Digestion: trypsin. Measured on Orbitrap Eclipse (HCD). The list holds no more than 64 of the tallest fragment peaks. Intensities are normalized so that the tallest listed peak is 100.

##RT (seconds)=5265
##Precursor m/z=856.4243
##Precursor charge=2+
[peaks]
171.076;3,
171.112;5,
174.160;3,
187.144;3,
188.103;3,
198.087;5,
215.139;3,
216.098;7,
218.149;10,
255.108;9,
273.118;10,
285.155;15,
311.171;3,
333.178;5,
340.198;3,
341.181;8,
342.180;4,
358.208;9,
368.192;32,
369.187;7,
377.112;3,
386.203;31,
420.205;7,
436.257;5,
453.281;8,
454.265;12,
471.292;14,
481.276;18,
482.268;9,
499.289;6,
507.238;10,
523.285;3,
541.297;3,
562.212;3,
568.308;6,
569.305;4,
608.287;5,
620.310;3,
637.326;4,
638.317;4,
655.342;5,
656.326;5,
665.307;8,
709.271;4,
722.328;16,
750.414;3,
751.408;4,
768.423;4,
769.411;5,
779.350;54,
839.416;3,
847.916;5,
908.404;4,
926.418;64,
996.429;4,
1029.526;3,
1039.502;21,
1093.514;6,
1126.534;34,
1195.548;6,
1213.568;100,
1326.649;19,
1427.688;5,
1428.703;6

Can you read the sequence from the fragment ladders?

The precursor at m/z 856.4243, charge 2+, has a neutral mass of 1710.834 Da.

y ladder as read from the C-terminus, with water plus a proton (19.018) as the base:
y2 218.149: +199.131 = maybe A + K; order not shown
y3 333.178: +115.029 = D
y4 420.205: +87.027 = S
y5 507.238: +87.033 = S
y6 608.287: +101.049 = T
y7 665.307: +57.020 = G
y8 722.328: +57.021 = G
y9 779.350: +57.022 = G
y10 926.418: +147.068 = F
y11 1039.502: +113.084 = L/I
y12 1126.534: +87.032 = S
y13 1213.568: +87.034 = S
y14 1326.649: +113.081 = L/I
y15 1427.688: +101.039 = T
Intact peptide (MH+) less the final y ion: 284.15 = maybe Q + R; order not shown

Beginning at a proton (1.007), read the b ions from the N-terminus:
b2 171.112: +170.105 = maybe A + V, or G + L/I; order not shown
b3 285.155: +114.043 = N
b4 386.203: +101.048 = T
b5 499.289: +113.086 = L/I

So far the sequence reads [170.105]NTLSSLFGGGTSSD[199.131], with masses in place of the unread parts. Mass does not tell L from I, so L stands for either.

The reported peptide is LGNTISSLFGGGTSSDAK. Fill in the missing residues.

170.105 = LG (calculated 170.106)
199.131 = AK (calculated 199.132)
The whole peptide comes to 1710.842 Da, against 1710.834 measured.

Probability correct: 99%
Explained peaks: 171.11 (b2); 187.14 (int TI-CO); 188.10 (int NT-CO); 198.09 (int NT-H2O); 215.14 (int TI); 216.10 (int NT); 218.15 (y2); 255.11 (int GNT-H2O); 273.12 (int GNT); 285.16 (b3); 333.18 (y3); 358.21 (a4); 368.19 (b4-H2O); 386.20 (b4); 420.21 (y4); 471.29 (a5); 481.28 (b5-H2O); 499.29 (b5); 507.24 (y5); 568.31 (b6-H2O); 608.29 (y6); 655.34 (b7-H2O); 656.33 (b7-NH3); 665.31 (y7); 722.33 (y8); 768.42 (b8-H2O); 769.41 (b8-NH3); 779.35 (y9); 847.92 (parent-NH3^2); 908.40 (y10-H2O); 926.42 (y10); 1029.53 (b11-H2O); 1039.50 (y11); 1126.53 (y12); 1195.55 (y13-H2O); 1213.57 (y13); 1326.65 (y14); 1427.69 (y15); 1428.70 (y15 iso1)